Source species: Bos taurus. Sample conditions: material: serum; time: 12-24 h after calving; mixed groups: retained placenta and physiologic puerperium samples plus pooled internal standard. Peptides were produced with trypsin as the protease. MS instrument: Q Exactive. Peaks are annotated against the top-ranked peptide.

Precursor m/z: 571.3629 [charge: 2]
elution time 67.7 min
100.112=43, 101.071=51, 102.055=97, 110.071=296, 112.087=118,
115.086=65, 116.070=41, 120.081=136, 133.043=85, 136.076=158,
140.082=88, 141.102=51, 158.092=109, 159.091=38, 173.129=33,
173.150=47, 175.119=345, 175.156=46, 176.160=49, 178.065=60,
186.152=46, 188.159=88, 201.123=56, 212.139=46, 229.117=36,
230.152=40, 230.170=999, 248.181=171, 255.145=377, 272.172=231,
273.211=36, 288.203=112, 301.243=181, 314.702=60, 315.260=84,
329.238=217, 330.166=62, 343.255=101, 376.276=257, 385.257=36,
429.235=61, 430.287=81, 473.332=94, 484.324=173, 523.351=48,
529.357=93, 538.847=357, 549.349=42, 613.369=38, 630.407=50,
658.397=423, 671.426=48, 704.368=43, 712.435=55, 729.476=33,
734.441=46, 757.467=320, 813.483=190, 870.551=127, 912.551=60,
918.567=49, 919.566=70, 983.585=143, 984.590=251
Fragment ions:
y1 +R 175.119
y2 +P 272.172
y3 +I 385.257
y4 +V 484.324
y5 +E 613.369
y6 +V 712.435
y7 +T 813.483
b1 +[+229.1629]-V 329.238
b2 +T 430.287
b3 +V 529.357
b4 +E 658.397
b5 +V 757.467
b6 +I 870.551
y1-NH3 158.092
y2-NH3 255.145
a1 301.243
int. TVE 330.166
int. TVEV 429.235
immonium E 102.055
immonium R-NH3 112.087
whole tag 230.170
Candidates: {"[+229.1629]-VTVEVIPR": "99%"}
PTMs: a TMT 6/10/11-plex tag on the N-terminus | Calculated mass: 1140.7069 Da | Precursor error: +3.8 ppm | Intensity explained: 54% | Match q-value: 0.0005 | Taxon: Bos taurus